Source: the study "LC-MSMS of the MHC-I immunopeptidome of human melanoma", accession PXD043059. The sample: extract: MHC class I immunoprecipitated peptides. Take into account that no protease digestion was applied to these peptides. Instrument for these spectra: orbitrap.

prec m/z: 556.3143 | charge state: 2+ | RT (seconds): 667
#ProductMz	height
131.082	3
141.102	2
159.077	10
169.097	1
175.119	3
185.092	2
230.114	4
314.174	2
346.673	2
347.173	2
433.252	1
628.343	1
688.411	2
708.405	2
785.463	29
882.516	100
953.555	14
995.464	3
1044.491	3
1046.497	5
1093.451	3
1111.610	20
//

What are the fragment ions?
175.119: y1 | 688.411: y5 | 785.463: y6 | 882.516: y7 | 953.555: y8 | 159.077: b2 | 230.114: b3 | 433.252: y7-NH3(2+) | 131.082: a2 | 141.102: internal-AP-CO | 169.097: internal-AP | 708.405: internal-PPQEKK

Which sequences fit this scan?
SAAPPQEKKR
Confidence: very strong, 99%
Alternatives: none found

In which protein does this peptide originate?
Calpastatin (CAST, P20810), residues 270 to 279.